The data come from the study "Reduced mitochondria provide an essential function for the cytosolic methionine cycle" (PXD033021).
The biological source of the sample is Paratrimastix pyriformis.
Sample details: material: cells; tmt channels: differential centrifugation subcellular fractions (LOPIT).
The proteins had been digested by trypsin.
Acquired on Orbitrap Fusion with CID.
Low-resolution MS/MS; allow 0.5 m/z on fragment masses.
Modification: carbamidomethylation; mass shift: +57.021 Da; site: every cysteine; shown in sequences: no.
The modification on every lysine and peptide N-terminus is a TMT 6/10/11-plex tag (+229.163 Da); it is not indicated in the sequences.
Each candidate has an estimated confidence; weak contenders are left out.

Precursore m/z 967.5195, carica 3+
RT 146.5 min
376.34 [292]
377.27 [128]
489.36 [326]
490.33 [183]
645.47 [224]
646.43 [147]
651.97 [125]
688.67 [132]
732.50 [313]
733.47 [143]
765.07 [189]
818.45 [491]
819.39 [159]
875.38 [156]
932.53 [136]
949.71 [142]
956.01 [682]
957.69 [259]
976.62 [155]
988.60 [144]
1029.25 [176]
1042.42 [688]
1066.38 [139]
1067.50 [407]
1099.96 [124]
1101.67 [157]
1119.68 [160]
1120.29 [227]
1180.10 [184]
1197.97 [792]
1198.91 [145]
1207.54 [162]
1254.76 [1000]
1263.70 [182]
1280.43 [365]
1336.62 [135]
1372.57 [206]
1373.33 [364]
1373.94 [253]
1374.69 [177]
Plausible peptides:
1) LAECDGILIASPEYNASISGVLK + a sodium ion in place of a proton (+21.982 Da) (site open) [90%]
Measured neutral mass: 2899.537 Da
Fragment matches:
376.34 [292] y1
377.27 [128] ?
489.36 [326] y2
490.33 [183] ?
645.47 [224] y4
646.43 [147] ?
651.97 [125] ?
688.67 [132] ?
732.50 [313] y5
733.47 [143] y5 M+1
765.07 [189] y12(2+)
818.45 [491] b5
819.39 [159] b5 M+1
875.38 [156] b6
932.53 [136] y7
949.71 [142] b15(2+)
956.01 [682] ?
957.69 [259] ?
976.62 [155] ?
988.60 [144] b7
1029.25 [176] ?
1042.42 [688] y18(2+)
1066.38 [139] ?
1067.50 [407] ?
1099.96 [124] y19(2+)
1101.67 [157] b8
1119.68 [160] b19-H2O(2+)
1120.29 [227] ?
1180.10 [184] y20(2+)
1197.97 [792] ?
1198.91 [145] ?
1207.54 [162] ?
1254.76 [1000] ?
1263.70 [182] ?
1280.43 [365] ?
1336.62 [135] ?
1372.57 [206] ?
1373.33 [364] ?
1373.94 [253] ?
1374.69 [177] ?